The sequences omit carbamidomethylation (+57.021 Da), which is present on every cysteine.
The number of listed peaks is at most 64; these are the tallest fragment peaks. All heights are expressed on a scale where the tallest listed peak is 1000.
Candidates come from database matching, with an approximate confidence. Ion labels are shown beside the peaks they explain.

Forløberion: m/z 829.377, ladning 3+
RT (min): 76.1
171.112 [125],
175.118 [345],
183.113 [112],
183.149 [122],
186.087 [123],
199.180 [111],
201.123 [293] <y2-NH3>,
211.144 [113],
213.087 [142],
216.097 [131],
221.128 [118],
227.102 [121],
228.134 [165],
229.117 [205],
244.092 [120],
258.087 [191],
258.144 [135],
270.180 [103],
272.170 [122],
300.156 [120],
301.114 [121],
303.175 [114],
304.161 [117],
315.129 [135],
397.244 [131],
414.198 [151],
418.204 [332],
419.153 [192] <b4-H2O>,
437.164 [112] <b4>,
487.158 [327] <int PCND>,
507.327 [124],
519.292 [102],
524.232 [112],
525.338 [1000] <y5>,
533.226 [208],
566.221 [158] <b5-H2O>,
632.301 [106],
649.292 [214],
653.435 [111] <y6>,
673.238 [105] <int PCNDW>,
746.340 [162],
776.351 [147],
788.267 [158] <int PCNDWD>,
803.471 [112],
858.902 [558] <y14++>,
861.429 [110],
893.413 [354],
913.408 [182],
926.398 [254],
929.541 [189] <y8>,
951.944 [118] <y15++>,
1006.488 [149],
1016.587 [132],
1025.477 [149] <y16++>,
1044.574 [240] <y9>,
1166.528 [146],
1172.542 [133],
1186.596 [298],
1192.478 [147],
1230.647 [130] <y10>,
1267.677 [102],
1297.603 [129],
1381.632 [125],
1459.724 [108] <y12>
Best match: N[Deamidated]GYTFWPCNDWDFEKPPIAK - 45%; alternatively N[Deamidated]GYTFWPCNDWDFEKPPLAK - 45%
Neutral mass: 2485.109 Da

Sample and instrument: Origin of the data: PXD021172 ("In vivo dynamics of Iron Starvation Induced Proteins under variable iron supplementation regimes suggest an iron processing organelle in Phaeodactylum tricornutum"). Sample: Phaeodactylum tricornutum. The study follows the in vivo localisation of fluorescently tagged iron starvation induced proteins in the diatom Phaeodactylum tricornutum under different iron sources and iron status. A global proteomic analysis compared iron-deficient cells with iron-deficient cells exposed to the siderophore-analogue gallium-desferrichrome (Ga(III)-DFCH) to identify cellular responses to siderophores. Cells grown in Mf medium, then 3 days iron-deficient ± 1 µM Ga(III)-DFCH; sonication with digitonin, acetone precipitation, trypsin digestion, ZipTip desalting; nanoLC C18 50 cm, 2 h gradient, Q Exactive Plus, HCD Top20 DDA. Conditions of this sample: material: cells. Digestion: trypsin. Data were collected on Q Exactive Plus.